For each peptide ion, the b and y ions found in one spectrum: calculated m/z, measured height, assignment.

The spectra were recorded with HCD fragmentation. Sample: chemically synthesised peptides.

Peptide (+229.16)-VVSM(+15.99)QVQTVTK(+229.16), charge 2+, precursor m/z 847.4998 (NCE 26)
329.2386 1.00 [b1] | 376.2757 0.59 [y1] | 428.3070 0.86 [b2] | 477.3234 0.89 [y2] | 515.3391 0.30 [b3]
576.3918 0.31 [y3] | 590.3339 0.02 [y8^2] | 662.3745 0.17 [b4] | 677.4395 0.42 [y4] | 683.3841 0.06 [y10^2]
790.4330 0.27 [b5] | 805.4981 0.71 [y5] | 889.5015 0.44 [b6] | 904.5665 0.33 [y6] | 1017.5601 0.24 [b7]
1032.6251 0.23 [y7] | 1118.6077 0.16 [b8] | 1179.6605 0.12 [y8] | 1217.6761 0.26 [b9] | 1266.6925 0.39 [y9]
1318.7238 0.17 [b10] | 1365.7609 0.41 [y10]

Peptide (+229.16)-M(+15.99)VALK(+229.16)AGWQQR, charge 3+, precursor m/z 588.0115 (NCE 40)
175.1190 1.00 [y1] | 303.1775 0.13 [y2] | 309.1613 0.05 [y4^2] | 377.2056 0.13 [b1] | 431.2361 0.11 [y3]
476.2740 0.07 [b2] | 509.3302 0.09 [b5^2] | 544.8488 0.04 [b6^2] | 547.3112 0.07 [b3] | 551.8196 0.16 [y7^2]
573.3595 0.13 [b7^2] | 608.3616 0.20 [y8^2] | 617.3154 0.11 [y4] | 643.8802 0.45 [y9^2] | 660.3952 0.02 [b4]
666.3991 0.04 [b8^2] | 674.3369 0.31 [y5] | 693.4144 0.53 [y10^2] | 745.3740 0.47 [y6] | 1102.6318 0.13 [y7]
1215.7159 0.09 [y8] | 1286.7531 0.07 [y9]

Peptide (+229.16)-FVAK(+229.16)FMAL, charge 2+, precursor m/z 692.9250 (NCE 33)
203.1390 0.02 [y2] | 377.2386 0.42 [b1] | 452.8047 0.38 [b4^2] | 476.3070 0.25 [b2] | 526.3389 0.51 [b5^2]
547.3442 0.13 [b3] | 591.8591 1.00 [b6^2] | 627.3777 0.85 [b7^2] | 838.5058 0.08 [y5] | 909.5429 0.23 [y6]
1008.6113 0.23 [y7]

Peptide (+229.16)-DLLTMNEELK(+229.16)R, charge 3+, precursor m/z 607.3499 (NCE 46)
175.1190 0.67 [y1] | 323.2341 0.13 [y3^2] | 345.1971 1.00 [b1] | 387.7554 0.09 [y4^2] | 452.2767 0.03 [y5^2]
458.2812 0.74 [b2] | 571.3653 0.68 [b3] | 625.3422 0.04 [y8^2] | 645.4609 0.03 [y3] | 672.4130 0.43 [b4]
681.8843 0.05 [y9^2] | 738.4263 0.04 [y10^2] | 774.5035 0.05 [y4] | 803.4534 0.10 [b5] | 917.4964 0.10 [b6]
1017.5891 0.07 [y6] | 1046.5389 0.06 [b7] | 1148.6295 0.09 [y7] | 1175.5815 0.04 [b8] | 1249.6772 0.10 [y8]

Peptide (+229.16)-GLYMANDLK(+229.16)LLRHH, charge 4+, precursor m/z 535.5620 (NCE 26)
156.0768 0.44 [y1] | 338.2061 0.02 [y5^2] | 382.5871 0.22 [y7^3] | 400.2757 0.20 [b2] | 420.9294 0.04 [y8^3]
449.2368 0.09 [y3] | 458.9438 0.16 [y9^3] | 482.6228 0.22 [y10^3] | 516.8350 0.38 [y6^2] | 526.3030 0.13 [y11^3]
562.3209 0.13 [y4] | 563.3391 1.00 [b3] | 573.3771 0.33 [y7^2] | 616.3708 0.13 [b12^3] | 630.8906 0.38 [y8^2]
662.0571 0.80 [b13^3] | 675.4049 0.11 [y5] | 687.9120 0.76 [y9^2] | 694.3796 0.60 [b4] | 723.4305 0.58 [y10^2]
732.9179 0.07 [b9^2] | 765.4167 0.22 [b5] | 788.9508 0.07 [y11^2] | 789.4599 0.11 [b10^2] | 994.4865 0.09 [b7]

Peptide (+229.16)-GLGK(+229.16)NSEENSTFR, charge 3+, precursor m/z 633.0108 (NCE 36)
175.1190 1.00 [y1] | 287.1917 0.25 [b1] | 322.1874 0.13 [y2] | 400.2757 0.22 [b2] | 407.7812 0.16 [b4^2]
423.2350 0.10 [y3] | 457.2972 0.06 [b3] | 464.8026 0.30 [b5^2] | 508.3187 0.24 [b6^2] | 510.2671 0.11 [y4]
572.8400 0.75 [b7^2] | 624.3100 0.45 [y5] | 637.3613 0.77 [b8^2] | 694.3827 0.78 [b9^2] | 720.8677 0.08 [y10^2]
737.8987 0.58 [b10^2] | 749.3784 0.39 [y11^2] | 753.3526 0.37 [y6] | 788.4225 0.52 [b11^2] | 805.9204 0.24 [y12^2]
861.9568 0.75 [b12^2] | 882.3952 0.12 [y7] | 969.4272 0.23 [y8] | 1083.4701 0.23 [y9]

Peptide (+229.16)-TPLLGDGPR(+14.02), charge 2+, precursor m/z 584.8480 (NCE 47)
189.1346 0.37 [y1] | 286.1874 0.05 [y2] | 331.2179 0.33 [b1] | 343.2088 1.00 [y3] | 428.2707 0.01 [b2]
458.2358 0.01 [y4] | 515.2573 0.03 [y5] | 541.3547 0.14 [b3] | 628.3413 0.03 [y6] | 654.4388 0.02 [b4]
711.4603 0.01 [b5] | 741.4254 0.01 [y7] | 826.4872 0.03 [b6] | 838.4781 0.04 [y8] | 883.5087 0.01 [b7]

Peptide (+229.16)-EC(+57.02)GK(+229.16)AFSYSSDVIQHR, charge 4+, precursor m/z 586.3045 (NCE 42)
156.5926 0.03 [y2^2] | 175.1190 0.65 [y1] | 277.1639 0.05 [y4^2] | 312.1779 0.31 [y2] | 359.2128 0.19 [b1]
440.2365 0.65 [y3] | 467.2650 0.73 [b4^2] | 502.7836 1.00 [b5^2] | 519.2435 0.06 [b2] | 553.3205 0.70 [y4]
576.3178 0.73 [b6^2] | 619.8338 0.73 [b7^2] | 652.3889 0.32 [y5] | 701.3655 0.16 [b8^2] | 744.8815 0.10 [b9^2]
767.4158 0.16 [y6] | 788.3975 0.04 [b10^2] | 845.9110 0.42 [b11^2] | 854.4479 0.19 [y7] | 941.4799 0.10 [y8]

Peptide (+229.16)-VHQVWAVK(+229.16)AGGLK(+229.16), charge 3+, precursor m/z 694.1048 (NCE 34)
297.6817 0.08 [b3^2] | 329.2386 0.51 [b1] | 376.2757 0.48 [y1] | 466.2975 0.38 [b2] | 489.3598 0.11 [y2]
516.3525 0.11 [y6^2] | 546.3813 0.12 [y3] | 565.8867 0.09 [y7^2] | 594.3561 0.49 [b3] | 601.4053 0.12 [y8^2]
603.4027 0.29 [y4] | 674.4398 0.37 [y5] | 693.4245 0.81 [b4] | 694.4449 1.00 [y9^2] | 703.9373 0.08 [b8^2]
739.4558 0.05 [b9^2] | 743.9791 0.13 [y10^2] | 796.4773 0.04 [b11^2] | 808.0084 0.09 [y11^2] | 876.5379 0.18 [y12^2]
879.5038 0.13 [b5] | 950.5410 0.13 [b6] | 1031.6978 0.10 [y6] | 1049.6094 0.12 [b7] | 1130.7661 0.07 [y7]
1201.8032 0.09 [y8] | 1387.8826 0.10 [y9] | 1486.9510 0.04 [y10]

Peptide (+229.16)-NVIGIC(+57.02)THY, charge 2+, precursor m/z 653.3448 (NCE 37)
182.0812 0.03 [y1] | 319.1401 0.43 [y2] | 344.2131 0.22 [b1] | 420.1878 0.06 [y3] | 443.2816 0.47 [b2]
556.3656 0.45 [b3] | 580.2184 0.07 [y4] | 613.3871 1.00 [b4] | 726.4711 0.60 [b5] | 750.3239 0.04 [y6]
863.4080 0.03 [y7] | 886.5018 0.41 [b6] | 987.5494 0.23 [b7]

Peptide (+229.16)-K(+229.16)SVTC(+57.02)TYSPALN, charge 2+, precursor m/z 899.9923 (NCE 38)
133.0608 0.21 [y1] | 246.1448 0.30 [y2] | 317.1819 0.04 [y3] | 414.2347 0.28 [y4] | 501.2667 0.03 [y5]
568.3309 0.96 [b6^2] | 587.4281 0.26 [b1] | 649.8625 0.68 [b7^2] | 674.4601 0.15 [b2] | 693.3786 1.00 [b8^2]
741.9050 0.05 [b9^2] | 773.5286 0.17 [b3] | 777.4235 0.18 [b10^2] | 833.9656 0.01 [b11^2] | 874.5762 0.11 [b4]
1034.6069 0.09 [b5] | 1135.6545 0.16 [b6] | 1298.7179 0.11 [b7] | 1385.7499 0.12 [b8] | 1553.8398 0.01 [b10]

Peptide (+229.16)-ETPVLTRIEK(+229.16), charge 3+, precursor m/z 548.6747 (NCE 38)
359.2128 0.47 [b1] | 376.2757 0.53 [y1] | 387.7554 0.07 [y4^2] | 438.2792 0.07 [y5^2] | 460.2605 0.73 [b2]
505.3183 0.80 [y2] | 513.8109 0.40 [b7^2] | 592.8818 0.67 [y8^2] | 618.4024 0.73 [y3] | 634.8742 0.27 [b9^2]
643.4057 0.73 [y9^2] | 656.3817 1.00 [b4] | 769.4657 0.40 [b5]

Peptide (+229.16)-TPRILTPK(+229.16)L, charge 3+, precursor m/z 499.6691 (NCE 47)
132.1019 0.03 [y1] | 292.6895 0.59 [b3^2] | 293.7099 0.04 [y3^2] | 331.2179 1.00 [b1] | 349.2315 0.05 [b4^2]
405.7736 0.04 [b5^2] | 456.2974 0.04 [b6^2] | 489.3598 0.26 [y2] | 583.8948 0.05 [y8^2] | 584.3718 0.07 [b3]
586.4125 0.64 [y3] | 687.4603 0.13 [y4] | 697.4558 0.03 [b4] | 800.5443 0.04 [y5] | 810.5399 0.02 [b5]
911.5876 0.03 [b6] | 913.6284 0.02 [y6] | 1008.6403 0.03 [b7]

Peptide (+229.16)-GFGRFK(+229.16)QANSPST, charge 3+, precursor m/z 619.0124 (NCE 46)
120.0655 0.33 [y1] | 207.0975 0.49 [y2] | 287.1917 0.54 [b1] | 304.1503 1.00 [y3] | 324.1950 0.22 [b4^2]
434.2601 0.58 [b2] | 491.2816 0.45 [b3] | 576.3581 0.57 [b6^2] | 640.3874 0.35 [b7^2] | 647.3827 0.29 [b4]
732.9274 0.48 [b9^2] | 776.4434 0.26 [b10^2] | 794.4510 0.70 [b5]